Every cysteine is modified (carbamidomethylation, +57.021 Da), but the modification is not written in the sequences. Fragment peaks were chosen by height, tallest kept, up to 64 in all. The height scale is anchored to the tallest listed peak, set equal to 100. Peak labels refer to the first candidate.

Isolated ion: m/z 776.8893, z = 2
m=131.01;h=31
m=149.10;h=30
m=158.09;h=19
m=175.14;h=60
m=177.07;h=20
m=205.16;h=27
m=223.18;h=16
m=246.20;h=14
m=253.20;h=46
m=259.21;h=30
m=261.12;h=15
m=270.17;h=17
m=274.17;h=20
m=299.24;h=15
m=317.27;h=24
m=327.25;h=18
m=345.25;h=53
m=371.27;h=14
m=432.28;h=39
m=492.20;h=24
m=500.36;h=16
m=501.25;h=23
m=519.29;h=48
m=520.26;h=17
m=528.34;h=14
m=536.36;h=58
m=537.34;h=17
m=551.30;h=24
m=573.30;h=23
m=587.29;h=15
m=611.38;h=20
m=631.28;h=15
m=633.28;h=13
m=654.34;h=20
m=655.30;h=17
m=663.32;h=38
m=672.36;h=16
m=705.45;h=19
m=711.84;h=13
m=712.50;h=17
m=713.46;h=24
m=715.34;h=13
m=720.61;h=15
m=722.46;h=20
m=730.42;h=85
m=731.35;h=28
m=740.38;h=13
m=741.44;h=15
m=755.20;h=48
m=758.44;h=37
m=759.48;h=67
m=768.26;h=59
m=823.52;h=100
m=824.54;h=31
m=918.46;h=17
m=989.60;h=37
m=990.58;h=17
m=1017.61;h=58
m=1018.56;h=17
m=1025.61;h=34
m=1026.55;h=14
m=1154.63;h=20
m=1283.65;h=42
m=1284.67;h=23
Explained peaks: 175.14 (y1+) | 536.36 (y4+) | 722.46 (y6+) | 823.52 (y7+) | 1025.61 (y9+) | 1154.63 (y10+) | 1283.65 (y11+) | 720.61 (y12++) | 270.17 (b2+) | 528.34 (b4+) | 730.42 (b6+) | 918.46 (b8+) | 1017.61 (b9+) | 158.09 (y1-NH3+) | 259.21 (y2-NH3+) | 519.29 (y4-NH3+) | 705.45 (y6-NH3+) | 253.20 (b2-NH3+) | 712.50 (b6-H2O+) | 713.46 (b6-NH3+) | 371.27 (a3+) | 500.36 (a4+) | 587.29 (a5+) | 768.26 (precursor-H2O++) | 520.26 (y4-NH3+ isotope) | 537.34 (y4+ isotope) | 731.35 (b6+ isotope) | 824.54 (y7+ isotope) | 1018.56 (b9+ isotope) | 1026.55 (y9+ isotope) | 1284.67 (y11+ isotope)
Candidates, best first:
  IREESDTSVPYTR | almost certain
Elemental formula: C65H105N19O25; Calculated monoisotopic mass: 1551.7529 Da; Explained intensity: 55%; Cleavages seen: 9 of 12; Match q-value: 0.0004; Protein: Uncharacterized protein (Tb05.29K2.760, Q57VV7); Residues: 130-142; Taxon: Trypanosoma brucei

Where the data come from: The analysed material came from Trypanosoma brucei. Biotin labelling (100 µM, 20 min), mitochondrial isolation, streptavidin bead pulldown, SDS-aided on-bead precipitation and trypsin digestion; nano-LC on a 65 cm CSH C18 column, Orbitrap Fusion Lumos, DDA with HCD and ion trap MS2. The sample: strain: procyclic form 29-13; material: mitochondrial extract; extract: streptavidin pulldown of biotinylated proteins; genotype: RESC8-TurboID, RESC14 RNAi. Protease for the digest: trypsin. Setup: Orbitrap Fusion Lumos, HCD. The fragment scans are low resolution (about ±0.5 m/z).